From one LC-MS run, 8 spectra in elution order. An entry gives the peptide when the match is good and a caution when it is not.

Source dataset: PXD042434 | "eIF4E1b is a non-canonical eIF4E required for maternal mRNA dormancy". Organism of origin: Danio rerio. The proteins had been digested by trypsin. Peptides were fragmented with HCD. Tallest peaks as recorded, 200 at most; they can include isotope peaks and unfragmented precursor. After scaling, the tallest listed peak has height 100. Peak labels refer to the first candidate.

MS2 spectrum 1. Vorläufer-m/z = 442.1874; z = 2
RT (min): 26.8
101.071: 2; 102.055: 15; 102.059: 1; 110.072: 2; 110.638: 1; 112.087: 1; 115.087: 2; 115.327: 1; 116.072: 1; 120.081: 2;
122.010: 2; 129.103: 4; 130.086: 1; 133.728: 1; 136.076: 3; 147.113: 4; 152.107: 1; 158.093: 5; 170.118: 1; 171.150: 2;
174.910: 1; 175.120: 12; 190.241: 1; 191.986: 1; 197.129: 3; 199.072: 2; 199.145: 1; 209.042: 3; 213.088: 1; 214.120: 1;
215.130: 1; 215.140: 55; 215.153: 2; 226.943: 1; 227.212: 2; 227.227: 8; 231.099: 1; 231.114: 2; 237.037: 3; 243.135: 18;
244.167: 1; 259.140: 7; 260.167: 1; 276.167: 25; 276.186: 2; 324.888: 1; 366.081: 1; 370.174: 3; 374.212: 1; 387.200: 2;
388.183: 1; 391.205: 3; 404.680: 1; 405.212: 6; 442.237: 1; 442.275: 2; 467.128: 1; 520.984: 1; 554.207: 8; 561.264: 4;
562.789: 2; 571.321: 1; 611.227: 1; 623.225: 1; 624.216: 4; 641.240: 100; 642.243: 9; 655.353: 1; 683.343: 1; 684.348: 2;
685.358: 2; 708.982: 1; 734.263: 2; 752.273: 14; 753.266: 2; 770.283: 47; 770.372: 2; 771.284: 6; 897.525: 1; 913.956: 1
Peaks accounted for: y1 = 175.120, y2 = 276.167, y3 = 405.212, y4 = 554.207, y5 = 641.240, y6 = 770.283, b2 = 243.135, y1-17 = 158.093, y2-17 = 259.140, y3-18 = 387.200, y3-17 = 388.183, y5-18 = 623.225, y5-17 = 624.216, y6-18 = 752.273, a2 = 215.140, internal-SC[+45.9877]-28 = 209.042, internal-ET-18 = 213.088, internal-ET = 231.099, internal-SC[+45.9877] = 237.037, internal-ESC[+45.9877] = 366.081, internal-SC[+45.9877]ET = 467.128, imm(E) = 102.055, imm(R-17) = 112.087, y5 M+1 = 642.243, y6 M+1 = 771.284
Rank 1: LESC[+45.9877]ETR (prob. 0.90)
Precursor neutral mass: 882.360 Da

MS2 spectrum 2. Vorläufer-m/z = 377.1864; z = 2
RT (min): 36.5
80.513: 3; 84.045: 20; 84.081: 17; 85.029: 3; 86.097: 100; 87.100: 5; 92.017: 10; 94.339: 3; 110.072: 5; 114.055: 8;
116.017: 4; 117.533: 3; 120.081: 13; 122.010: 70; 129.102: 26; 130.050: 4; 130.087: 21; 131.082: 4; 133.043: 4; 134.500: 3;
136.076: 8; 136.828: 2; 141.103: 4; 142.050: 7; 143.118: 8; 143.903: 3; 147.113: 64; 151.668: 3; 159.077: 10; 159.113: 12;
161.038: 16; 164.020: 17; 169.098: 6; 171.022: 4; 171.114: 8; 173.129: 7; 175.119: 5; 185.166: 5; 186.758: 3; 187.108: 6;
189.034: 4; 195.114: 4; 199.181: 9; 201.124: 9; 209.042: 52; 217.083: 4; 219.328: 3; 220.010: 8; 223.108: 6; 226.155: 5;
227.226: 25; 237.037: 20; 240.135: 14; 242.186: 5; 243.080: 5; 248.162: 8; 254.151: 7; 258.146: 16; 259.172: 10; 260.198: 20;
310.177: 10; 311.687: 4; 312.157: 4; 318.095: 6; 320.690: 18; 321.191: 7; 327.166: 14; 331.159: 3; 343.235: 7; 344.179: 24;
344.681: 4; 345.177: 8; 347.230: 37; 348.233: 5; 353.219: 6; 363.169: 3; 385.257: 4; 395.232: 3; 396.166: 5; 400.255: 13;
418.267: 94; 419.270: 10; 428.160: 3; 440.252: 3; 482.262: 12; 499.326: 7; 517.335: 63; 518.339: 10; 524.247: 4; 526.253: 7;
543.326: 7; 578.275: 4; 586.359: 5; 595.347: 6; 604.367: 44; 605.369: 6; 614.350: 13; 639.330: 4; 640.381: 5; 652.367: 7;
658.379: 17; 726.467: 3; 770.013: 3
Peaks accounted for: y1 = 147.113, y2 = 260.198, y3 = 347.230, y4 = 418.267, y5 = 517.335, y5^2+ = 259.172, y6 = 604.367, b2 = 237.037, y1-18 = 129.102, y1-17 = 130.087, y2-18 = 242.186, y4-18 = 400.255, y4-17^2+ = 201.124, y5-18 = 499.326, y6-18 = 586.359, b3-18 = 318.095, a1 = 122.010, a2 = 209.042, internal-AS-28 = 131.082, internal-VA-28 = 143.118, internal-AS = 159.077, internal-SV-28 = 159.113, internal-SV-18 = 169.098, internal-VA = 171.114, internal-SV = 187.108, internal-SVA-18 = 240.135, internal-SVA = 258.146, internal-SVAS = 345.177, imm(K-17) = 84.081, imm(L/I) = 86.097, imm(L/I) M+1 = 87.100, y3 M+1 = 348.233, y4 M+1 = 419.270, y5 M+1 = 518.339, y6 M+1 = 605.369
Rank 1: C[+45.9877]SVASIK (prob. 0.90)
Precursor neutral mass: 752.358 Da

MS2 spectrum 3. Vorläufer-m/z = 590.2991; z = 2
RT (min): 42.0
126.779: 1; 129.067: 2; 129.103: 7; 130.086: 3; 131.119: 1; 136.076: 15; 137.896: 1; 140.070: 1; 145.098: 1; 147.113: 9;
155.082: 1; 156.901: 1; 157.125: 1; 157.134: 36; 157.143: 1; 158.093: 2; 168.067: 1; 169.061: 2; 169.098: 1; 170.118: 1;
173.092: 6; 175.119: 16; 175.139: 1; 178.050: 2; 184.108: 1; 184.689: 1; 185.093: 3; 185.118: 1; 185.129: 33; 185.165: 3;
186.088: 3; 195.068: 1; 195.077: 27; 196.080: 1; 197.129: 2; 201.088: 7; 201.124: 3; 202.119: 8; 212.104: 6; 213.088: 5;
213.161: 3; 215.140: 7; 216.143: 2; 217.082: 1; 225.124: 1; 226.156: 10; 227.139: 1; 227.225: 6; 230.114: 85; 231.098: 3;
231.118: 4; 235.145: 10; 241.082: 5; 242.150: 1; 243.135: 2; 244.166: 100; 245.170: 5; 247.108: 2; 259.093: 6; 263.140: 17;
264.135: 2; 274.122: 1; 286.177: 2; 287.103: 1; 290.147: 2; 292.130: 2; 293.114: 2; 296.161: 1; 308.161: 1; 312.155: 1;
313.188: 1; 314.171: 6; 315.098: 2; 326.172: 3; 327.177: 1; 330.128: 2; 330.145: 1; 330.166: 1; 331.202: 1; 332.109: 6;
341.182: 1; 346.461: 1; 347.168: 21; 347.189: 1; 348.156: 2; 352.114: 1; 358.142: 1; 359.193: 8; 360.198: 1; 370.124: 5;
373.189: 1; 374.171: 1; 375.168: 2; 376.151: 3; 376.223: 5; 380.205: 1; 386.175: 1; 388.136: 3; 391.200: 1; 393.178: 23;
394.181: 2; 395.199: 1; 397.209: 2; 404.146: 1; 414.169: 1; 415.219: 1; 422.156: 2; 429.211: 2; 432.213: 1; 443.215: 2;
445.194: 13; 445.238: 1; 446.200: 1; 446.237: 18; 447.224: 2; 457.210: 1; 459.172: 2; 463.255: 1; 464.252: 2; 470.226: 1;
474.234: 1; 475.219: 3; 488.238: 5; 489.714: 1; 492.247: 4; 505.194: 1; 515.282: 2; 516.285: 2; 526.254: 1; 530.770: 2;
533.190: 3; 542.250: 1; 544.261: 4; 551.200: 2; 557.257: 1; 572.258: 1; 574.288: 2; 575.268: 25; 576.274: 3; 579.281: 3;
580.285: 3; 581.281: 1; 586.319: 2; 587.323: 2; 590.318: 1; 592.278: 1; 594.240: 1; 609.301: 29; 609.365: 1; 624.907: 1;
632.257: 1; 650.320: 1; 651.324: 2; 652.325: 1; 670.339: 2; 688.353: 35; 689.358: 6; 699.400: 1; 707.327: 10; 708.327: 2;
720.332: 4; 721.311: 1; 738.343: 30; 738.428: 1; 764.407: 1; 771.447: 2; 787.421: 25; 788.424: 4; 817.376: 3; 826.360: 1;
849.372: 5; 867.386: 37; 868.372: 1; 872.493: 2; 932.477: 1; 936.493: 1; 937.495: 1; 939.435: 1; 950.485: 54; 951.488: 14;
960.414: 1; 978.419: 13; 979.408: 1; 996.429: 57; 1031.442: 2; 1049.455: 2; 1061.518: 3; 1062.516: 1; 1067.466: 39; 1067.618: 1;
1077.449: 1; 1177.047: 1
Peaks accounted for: y1 = 147.113, y2 = 244.166, y3 = 359.193, y4 = 488.238, y5 = 575.268, y6 = 688.353, y7 = 787.421, y8 = 950.485, b2 = 230.114, b3 = 393.178, b4 = 492.247, y1-18 = 129.103, y1-17 = 130.086, y2-18 = 226.156, y2-17 = 227.139, y3-18 = 341.182, y4-18 = 470.226, y5-18 = 557.257, y6-18 = 670.339, y8-18 = 932.477, y9-17 = 1061.518, y9-18^2+ = 530.770, b2-18 = 212.104, b2-17 = 213.088, b3-18 = 375.168, b3-17 = 376.151, b4-18 = 474.234, b4-17 = 475.219, b5-18 = 587.323, a2 = 202.119, a4 = 464.252, internal-VI-28 = 185.165, internal-IS = 201.124, internal-VI = 213.161, internal-SE = 217.082, internal-YV-28 = 235.145, internal-YV = 263.140, internal-QY-28 = 264.135, internal-QY = 292.130, internal-ISE-18 = 312.155, internal-ISE = 330.166, internal-SED = 332.109, internal-YVI = 376.223, internal-QYV = 391.200, internal-ISED = 445.194, internal-YVIS = 463.255, imm(Y) = 136.076, b2 M+1 = 231.118, y2 M+1 = 245.170, y3 M+1 = 360.198, b3 M+1 = 394.181, internal-ISED M+1 = 446.200, y5 M+1 = 576.274, y6 M+1 = 689.358, y7 M+1 = 788.424, y8 M+1 = 951.488, y9-17 M+1 = 1062.516
Rank 1: TQYVISEDPK (prob. 0.99)
Share of listed intensity explained: 49% | Bonds covered: 8 of 9 | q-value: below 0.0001 | Precursor neutral mass: 1178.584 Da
Looks chimeric with: LAEEEYVGDR, 2+, precursor 590.78. Ions: y1 = 175.119, b2 = 185.129, y2 = 290.147, b3 = 314.171, y3 = 347.168, b4 = 443.215, y4 = 446.237, b5 = 572.258, y5 = 609.301, y6 = 738.343, y7 = 867.386, y8 = 996.429, y9 = 1067.466

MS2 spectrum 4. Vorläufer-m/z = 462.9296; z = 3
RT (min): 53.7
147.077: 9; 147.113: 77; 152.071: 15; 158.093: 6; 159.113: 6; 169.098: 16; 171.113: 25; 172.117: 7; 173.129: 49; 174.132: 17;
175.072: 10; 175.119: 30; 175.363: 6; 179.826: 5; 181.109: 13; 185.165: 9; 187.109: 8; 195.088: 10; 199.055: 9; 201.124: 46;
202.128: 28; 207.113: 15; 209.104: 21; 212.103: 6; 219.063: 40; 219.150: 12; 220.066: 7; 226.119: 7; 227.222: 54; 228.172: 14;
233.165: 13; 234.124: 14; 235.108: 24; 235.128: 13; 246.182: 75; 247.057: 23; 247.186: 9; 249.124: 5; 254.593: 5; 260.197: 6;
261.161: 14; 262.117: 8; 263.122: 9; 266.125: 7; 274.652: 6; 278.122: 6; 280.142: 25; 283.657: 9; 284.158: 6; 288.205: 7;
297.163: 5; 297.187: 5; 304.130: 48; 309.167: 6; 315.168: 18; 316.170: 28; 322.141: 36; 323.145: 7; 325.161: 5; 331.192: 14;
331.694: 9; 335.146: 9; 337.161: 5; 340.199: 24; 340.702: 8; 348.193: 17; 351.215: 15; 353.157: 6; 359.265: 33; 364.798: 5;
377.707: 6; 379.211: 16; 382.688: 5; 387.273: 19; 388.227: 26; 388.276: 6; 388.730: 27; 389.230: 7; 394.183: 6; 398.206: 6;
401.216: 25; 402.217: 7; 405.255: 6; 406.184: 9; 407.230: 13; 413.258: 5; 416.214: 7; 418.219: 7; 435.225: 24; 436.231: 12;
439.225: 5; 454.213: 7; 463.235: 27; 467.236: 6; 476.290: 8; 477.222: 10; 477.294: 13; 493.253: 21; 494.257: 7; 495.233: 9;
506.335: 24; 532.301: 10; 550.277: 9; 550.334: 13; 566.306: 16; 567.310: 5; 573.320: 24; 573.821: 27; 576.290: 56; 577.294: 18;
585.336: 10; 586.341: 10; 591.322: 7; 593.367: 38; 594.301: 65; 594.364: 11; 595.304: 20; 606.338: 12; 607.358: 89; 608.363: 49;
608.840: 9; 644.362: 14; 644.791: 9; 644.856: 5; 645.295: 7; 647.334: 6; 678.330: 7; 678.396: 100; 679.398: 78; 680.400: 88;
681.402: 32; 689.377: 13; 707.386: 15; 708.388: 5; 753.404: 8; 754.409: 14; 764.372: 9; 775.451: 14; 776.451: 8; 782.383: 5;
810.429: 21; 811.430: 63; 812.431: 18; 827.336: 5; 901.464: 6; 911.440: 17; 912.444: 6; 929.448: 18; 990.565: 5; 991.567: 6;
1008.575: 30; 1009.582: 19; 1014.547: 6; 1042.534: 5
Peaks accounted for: y1 = 147.113, y2 = 246.182, y3 = 359.265, y4 = 506.335, y5 = 593.367, y5^2+ = 297.187, y6 = 680.400, y10 = 1008.575, y11^2+ = 573.320, y12^2+ = 608.840, y13^2+ = 644.362, b2 = 171.113, b4 = 379.211, b6 = 493.253, b7 = 594.301, b8 = 707.386, y2-18 = 228.172, y7-17^2+ = 388.730, y10-18 = 990.565, b5-18 = 418.219, b7-18 = 576.290, b8-18 = 689.377, a4 = 351.215, a7 = 566.306, internal-AHG = 266.125, internal-AAH = 280.142, internal-SSF-18 = 304.130, internal-SSF = 322.141, internal-AHGG = 323.145, internal-AAHG = 337.161, internal-SFI = 348.193, internal-HGGT = 353.157, internal-LSSF = 435.225, b2 M+1 = 172.117, y2 M+1 = 247.186, y7-17^2+ M+1 = 389.230, internal-LSSF M+1 = 436.231, b6 M+1 = 494.257, a7 M+1 = 567.310, y11^2+ M+1 = 573.821, b7-18 M+1 = 577.294, b7 M+1 = 595.304, y6 M+1 = 681.402, b8 M+1 = 708.388, y10-18 M+1 = 991.567, y10 M+1 = 1009.582
Rank 1: VAAHGGTLSSFIVK (prob. 0.99)
Share of listed intensity explained: 39% | Bonds covered: 12 of 13 | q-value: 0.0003 | Precursor neutral mass: 1385.767 Da

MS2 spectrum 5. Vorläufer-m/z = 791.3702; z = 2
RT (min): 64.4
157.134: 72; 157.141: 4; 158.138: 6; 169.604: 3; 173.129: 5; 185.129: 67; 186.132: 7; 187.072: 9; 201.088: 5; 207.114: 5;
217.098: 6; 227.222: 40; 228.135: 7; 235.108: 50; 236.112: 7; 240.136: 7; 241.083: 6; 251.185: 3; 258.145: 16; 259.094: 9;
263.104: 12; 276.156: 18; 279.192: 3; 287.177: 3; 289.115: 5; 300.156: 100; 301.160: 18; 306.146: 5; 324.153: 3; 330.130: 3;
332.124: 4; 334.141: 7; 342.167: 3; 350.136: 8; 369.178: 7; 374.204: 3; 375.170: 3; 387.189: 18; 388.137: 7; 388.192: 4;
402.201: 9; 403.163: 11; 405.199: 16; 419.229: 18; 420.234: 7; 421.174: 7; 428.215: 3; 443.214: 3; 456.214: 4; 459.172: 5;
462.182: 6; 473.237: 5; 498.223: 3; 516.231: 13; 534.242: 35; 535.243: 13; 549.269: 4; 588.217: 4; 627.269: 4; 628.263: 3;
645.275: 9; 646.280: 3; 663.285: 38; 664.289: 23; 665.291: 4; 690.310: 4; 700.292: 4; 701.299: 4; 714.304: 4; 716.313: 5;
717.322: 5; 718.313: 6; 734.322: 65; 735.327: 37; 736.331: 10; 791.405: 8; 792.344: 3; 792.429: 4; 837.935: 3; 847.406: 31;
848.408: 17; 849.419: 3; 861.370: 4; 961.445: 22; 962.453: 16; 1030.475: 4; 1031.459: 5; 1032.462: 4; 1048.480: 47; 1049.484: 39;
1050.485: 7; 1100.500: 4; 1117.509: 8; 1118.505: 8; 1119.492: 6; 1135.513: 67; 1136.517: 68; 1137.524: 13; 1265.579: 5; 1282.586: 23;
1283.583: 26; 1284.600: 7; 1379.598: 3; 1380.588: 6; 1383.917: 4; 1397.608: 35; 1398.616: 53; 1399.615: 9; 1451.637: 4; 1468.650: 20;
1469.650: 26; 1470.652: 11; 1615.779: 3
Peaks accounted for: y2 = 276.156, y3 = 405.199, y4 = 534.242, y5 = 663.285, y6 = 734.322, y7 = 847.406, y8 = 961.445, y10 = 1135.513, y11 = 1282.586, y12 = 1397.608, y13 = 1468.650, b2 = 185.129, b3 = 300.156, y2-18 = 258.145, y3-18 = 387.189, y4-18 = 516.231, y5-18 = 645.275, y6-18 = 716.313, y10-18 = 1117.509, y12-18 = 1379.598, y12-17 = 1380.588, b7-18 = 717.322, b7-17 = 718.313, a2 = 157.134, internal-AD = 187.072, internal-AE = 201.088, internal-FS-28 = 207.114, internal-FS-18 = 217.098, internal-NL = 228.135, internal-FS = 235.108, internal-EE-18 = 241.083, internal-EE = 259.094, internal-DF = 263.104, internal-SSN = 289.115, internal-AEE = 330.130, internal-DFS-18 = 332.124, internal-ADF = 334.141, internal-DFS = 350.136, internal-EEE = 388.137, internal-SSNL = 402.201, internal-ADFS = 421.174, internal-NLAE = 428.215, internal-LAEE = 443.214, internal-AEEE = 459.172, a2 M+1 = 158.138, b2 M+1 = 186.132, internal-FS M+1 = 236.112, b3 M+1 = 301.160, y3-18 M+1 = 388.192, y4 M+1 = 535.243, y5-18 M+1 = 646.280, y5 M+1 = 664.289, y5 M+2 = 665.291, y6 M+1 = 735.327, y6 M+2 = 736.331, y7 M+1 = 848.408, y7 M+2 = 849.419, y8 M+1 = 962.453, y10-18 M+1 = 1118.505, y10 M+1 = 1136.517, y10 M+2 = 1137.524, y11 M+1 = 1283.583, y12 M+1 = 1398.616, y12 M+2 = 1399.615, y13 M+1 = 1469.650, y13 M+2 = 1470.652
Rank 1: LADFSSNLAEEEEK (prob. 0.50); alternatively IADFSSNLAEEEEK (prob. 0.50)
Precursor neutral mass: 1580.726 Da

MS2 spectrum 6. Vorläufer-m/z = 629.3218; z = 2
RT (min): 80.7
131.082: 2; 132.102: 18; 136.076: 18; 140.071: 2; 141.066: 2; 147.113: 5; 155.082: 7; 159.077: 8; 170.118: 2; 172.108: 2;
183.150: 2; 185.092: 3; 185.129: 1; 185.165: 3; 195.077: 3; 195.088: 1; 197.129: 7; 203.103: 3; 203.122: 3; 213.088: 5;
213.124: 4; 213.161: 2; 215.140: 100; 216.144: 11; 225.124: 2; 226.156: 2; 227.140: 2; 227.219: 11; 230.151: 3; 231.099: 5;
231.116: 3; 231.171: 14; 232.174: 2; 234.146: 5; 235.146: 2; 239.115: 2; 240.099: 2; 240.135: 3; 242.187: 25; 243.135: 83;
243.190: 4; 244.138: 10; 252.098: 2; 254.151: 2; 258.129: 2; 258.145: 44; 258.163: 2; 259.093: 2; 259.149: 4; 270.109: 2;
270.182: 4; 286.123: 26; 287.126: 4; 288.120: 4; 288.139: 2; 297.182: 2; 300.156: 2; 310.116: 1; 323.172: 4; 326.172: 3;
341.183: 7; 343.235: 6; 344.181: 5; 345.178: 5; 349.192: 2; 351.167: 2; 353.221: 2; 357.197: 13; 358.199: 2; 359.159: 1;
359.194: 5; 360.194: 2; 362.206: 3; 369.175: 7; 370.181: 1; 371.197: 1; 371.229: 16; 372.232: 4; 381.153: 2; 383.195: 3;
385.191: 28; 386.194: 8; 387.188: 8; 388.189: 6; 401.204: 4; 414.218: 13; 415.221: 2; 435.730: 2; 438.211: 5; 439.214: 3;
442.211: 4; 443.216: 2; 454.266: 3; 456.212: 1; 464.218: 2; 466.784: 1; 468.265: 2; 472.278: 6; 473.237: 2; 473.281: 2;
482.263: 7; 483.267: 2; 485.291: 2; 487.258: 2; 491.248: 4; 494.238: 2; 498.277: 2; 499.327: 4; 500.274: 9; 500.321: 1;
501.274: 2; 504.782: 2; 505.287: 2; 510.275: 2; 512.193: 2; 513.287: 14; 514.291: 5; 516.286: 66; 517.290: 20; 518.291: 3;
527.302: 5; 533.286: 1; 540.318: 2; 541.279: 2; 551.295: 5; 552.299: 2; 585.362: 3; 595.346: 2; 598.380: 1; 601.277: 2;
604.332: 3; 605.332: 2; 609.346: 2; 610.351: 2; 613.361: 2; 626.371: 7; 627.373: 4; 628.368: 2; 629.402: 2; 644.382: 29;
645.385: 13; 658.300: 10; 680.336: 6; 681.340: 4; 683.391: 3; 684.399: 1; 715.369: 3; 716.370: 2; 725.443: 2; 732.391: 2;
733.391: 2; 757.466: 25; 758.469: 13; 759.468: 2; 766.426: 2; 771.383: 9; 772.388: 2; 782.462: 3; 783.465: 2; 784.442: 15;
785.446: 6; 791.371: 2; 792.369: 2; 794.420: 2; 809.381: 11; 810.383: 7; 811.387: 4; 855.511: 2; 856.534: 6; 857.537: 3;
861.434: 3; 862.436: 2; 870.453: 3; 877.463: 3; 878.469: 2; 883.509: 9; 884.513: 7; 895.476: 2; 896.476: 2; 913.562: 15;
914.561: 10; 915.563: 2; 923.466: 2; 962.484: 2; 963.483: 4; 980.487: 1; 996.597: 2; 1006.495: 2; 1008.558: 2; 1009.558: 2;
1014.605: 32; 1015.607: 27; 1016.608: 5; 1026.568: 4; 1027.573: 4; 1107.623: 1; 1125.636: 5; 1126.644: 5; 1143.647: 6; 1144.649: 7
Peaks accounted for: y1 = 147.113, y3 = 349.192, y4 = 464.218, y5 = 601.277, y6 = 658.300, y7 = 771.383, y8 = 870.453, y8^2+ = 435.730, b2 = 225.124, b4 = 487.258, b7 = 794.420, b9 = 980.487, b9-18 = 962.484, a2 = 197.129, a7 = 766.426, imm(Y) = 136.076, y7 M+1 = 772.388
Rank 1: (pyro)-QLYVLGHDAMK (prob. 0.90)
Share of listed intensity explained: 6% | Bonds covered: 9 of 10 | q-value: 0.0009 | Precursor neutral mass: 1256.629 Da
Looks chimeric with: HTQALEELTEQLEQSK, 3+, precursor 628.65. Ions: y2 = 234.146, b2 = 239.115, y3 = 362.206, b4 = 438.211, y4 = 491.248, b5 = 551.295, y5 = 604.332, b6 = 680.336, y6 = 732.391, b7 = 809.381, y7 = 861.434

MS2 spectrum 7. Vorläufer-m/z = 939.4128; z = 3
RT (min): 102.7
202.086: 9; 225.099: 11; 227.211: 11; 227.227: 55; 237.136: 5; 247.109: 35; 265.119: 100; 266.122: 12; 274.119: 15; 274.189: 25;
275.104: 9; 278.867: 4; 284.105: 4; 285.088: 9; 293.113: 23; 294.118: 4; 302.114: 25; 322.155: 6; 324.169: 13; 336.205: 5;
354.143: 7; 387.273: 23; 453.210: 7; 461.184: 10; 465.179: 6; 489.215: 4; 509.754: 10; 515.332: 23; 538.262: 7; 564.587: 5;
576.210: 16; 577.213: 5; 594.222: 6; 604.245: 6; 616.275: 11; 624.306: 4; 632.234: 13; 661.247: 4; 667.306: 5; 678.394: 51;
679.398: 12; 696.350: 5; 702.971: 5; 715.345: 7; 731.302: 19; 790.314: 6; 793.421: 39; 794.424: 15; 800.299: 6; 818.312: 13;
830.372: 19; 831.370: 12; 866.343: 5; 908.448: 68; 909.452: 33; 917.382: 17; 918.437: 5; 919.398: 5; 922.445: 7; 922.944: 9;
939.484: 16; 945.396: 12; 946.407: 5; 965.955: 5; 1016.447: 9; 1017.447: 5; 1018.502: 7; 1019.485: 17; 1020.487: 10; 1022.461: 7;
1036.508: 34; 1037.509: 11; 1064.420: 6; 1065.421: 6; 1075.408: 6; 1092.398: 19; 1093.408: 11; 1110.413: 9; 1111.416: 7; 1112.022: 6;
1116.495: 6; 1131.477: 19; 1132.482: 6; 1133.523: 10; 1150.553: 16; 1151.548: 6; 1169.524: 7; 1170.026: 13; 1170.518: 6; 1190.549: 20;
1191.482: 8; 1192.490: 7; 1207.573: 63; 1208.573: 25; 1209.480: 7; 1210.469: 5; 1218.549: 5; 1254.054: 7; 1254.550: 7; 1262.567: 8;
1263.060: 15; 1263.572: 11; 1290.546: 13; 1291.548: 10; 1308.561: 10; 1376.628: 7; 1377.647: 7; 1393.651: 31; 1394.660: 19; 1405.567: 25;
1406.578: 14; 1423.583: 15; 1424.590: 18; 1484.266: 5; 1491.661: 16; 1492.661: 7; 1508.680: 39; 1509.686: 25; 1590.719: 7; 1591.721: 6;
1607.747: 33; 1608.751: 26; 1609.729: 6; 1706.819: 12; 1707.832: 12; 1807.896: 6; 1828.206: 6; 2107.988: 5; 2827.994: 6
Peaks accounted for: y2 = 274.189, y3 = 387.273, y4 = 515.332, y5 = 678.394, y6 = 793.421, y7 = 908.448, y8 = 1036.508, y9 = 1150.553, y10 = 1207.573, y11 = 1393.651, y12 = 1508.680, y13 = 1607.747, y14 = 1706.819, y15^2+ = 922.445, y16^2+ = 965.955, y19^2+ = 1169.524, y20^2+ = 1262.567, b2 = 293.113, b4 = 594.222, b8 = 1110.413, b9 = 1209.480, b10 = 1308.561, b11 = 1423.583, y8-18 = 1018.502, y8-17 = 1019.485, y8-18^2+ = 509.754, y9-17 = 1133.523, y10-17 = 1190.549, y11-17 = 1376.628, y12-17 = 1491.661, y13-17 = 1590.719, y20-17^2+ = 1254.054, b2-18 = 275.104, b3-18 = 461.184, b4-18 = 576.210, b8-18 = 1092.398, b9-18 = 1191.482, b10-18 = 1290.546, b11-18 = 1405.567, a2 = 265.119, internal-SH = 225.099, internal-HV = 237.136, internal-WD-28 = 274.119, internal-WD = 302.114, internal-SHV = 324.169, internal-HVV = 336.205, internal-ESH = 354.143, internal-ESHV = 453.210, internal-YWD = 465.179, a2 M+1 = 266.122, b2 M+1 = 294.118, b4-18 M+1 = 577.213, y5 M+1 = 679.398, y6 M+1 = 794.424, y7 M+1 = 909.452, y15^2+ M+1 = 922.944, y8-17 M+1 = 1020.487, y8 M+1 = 1037.509, b8-18 M+1 = 1093.408, b8 M+1 = 1111.416, y9 M+1 = 1151.548, y19^2+ M+1 = 1170.026, y19^2+ M+2 = 1170.518, b9-18 M+1 = 1192.490, y10 M+1 = 1208.573, y20-17^2+ M+1 = 1254.550, y20^2+ M+1 = 1263.060, y20^2+ M+2 = 1263.572, b10-18 M+1 = 1291.548, y11 M+1 = 1394.660, b11-18 M+1 = 1406.578, b11 M+1 = 1424.590, y12-17 M+1 = 1492.661, y12 M+1 = 1509.686, y13-17 M+1 = 1591.721, y13 M+1 = 1608.751, y14 M+1 = 1707.832
Rank 1: EYWDYESHVVDWGNQDDYQLVR (prob. 0.99)
Share of listed intensity explained: 73% | Bonds covered: 18 of 21 | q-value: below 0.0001 | Precursor neutral mass: 2815.217 Da

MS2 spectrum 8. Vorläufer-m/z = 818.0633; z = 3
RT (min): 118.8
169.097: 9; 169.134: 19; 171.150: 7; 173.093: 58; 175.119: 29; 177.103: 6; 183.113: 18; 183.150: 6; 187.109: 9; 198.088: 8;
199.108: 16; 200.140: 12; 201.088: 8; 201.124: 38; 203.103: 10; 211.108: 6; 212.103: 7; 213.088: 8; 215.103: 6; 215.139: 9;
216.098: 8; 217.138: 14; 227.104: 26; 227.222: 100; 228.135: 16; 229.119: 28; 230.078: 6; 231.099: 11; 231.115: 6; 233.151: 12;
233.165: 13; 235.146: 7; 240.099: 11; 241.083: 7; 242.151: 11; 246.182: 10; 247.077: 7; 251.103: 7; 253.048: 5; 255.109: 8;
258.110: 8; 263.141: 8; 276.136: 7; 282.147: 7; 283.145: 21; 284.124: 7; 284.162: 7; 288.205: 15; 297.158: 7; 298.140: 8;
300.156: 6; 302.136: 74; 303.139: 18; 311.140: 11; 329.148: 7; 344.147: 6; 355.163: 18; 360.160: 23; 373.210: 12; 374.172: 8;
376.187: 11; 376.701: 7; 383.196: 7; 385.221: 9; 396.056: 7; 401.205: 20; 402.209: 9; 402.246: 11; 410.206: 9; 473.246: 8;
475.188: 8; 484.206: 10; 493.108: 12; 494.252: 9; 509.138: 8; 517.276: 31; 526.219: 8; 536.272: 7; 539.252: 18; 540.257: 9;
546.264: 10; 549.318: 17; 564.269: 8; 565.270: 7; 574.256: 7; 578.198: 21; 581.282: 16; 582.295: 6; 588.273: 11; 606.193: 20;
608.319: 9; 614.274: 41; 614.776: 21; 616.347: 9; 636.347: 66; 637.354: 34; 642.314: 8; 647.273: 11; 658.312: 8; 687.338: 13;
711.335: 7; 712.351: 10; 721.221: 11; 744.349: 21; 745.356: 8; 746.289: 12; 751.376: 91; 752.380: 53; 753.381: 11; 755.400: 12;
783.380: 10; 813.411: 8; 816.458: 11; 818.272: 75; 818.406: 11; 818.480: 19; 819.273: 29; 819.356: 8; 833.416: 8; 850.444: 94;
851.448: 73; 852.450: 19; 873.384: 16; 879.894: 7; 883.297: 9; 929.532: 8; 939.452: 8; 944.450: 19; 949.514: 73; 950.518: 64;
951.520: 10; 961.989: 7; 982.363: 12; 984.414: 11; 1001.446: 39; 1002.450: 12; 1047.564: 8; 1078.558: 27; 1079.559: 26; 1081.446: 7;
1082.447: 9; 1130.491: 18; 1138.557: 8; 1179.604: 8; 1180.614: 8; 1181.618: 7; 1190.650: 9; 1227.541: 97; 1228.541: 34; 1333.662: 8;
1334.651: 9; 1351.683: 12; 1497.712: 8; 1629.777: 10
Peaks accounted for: y1 = 175.119, y2 = 288.205, y3 = 402.246, y4 = 549.318, y5 = 636.347, y6 = 751.376, y7 = 850.444, y8 = 949.514, y9 = 1078.558, y10 = 1179.604, b2 = 173.093, b3 = 302.136, b4 = 401.205, b5 = 564.269, b6 = 711.335, b8 = 939.452, y3-17 = 385.221, y7-17 = 833.416, b3-18 = 284.124, b4-18 = 383.196, a4 = 373.210, a5 = 536.272, internal-AEV-18 = 282.147, internal-AEV = 300.156, internal-FLD = 376.187, internal-VYF = 410.206, internal-EVYF = 539.252, b3 M+1 = 303.139, b4 M+1 = 402.209, internal-EVYF M+1 = 540.257, y5 M+1 = 637.354, y6 M+1 = 752.380, y6 M+2 = 753.381, y7 M+1 = 851.448, y7 M+2 = 852.450, y8 M+1 = 950.518, y8 M+2 = 951.520, y9 M+1 = 1079.559, y10 M+1 = 1180.614, y10 M+2 = 1181.618
Rank 1: TAEVYFLDYGNTEVVDSFNLR (prob. 0.99)
Share of listed intensity explained: 39% | Bonds covered: 16 of 20 | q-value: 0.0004 | Precursor neutral mass: 2451.168 Da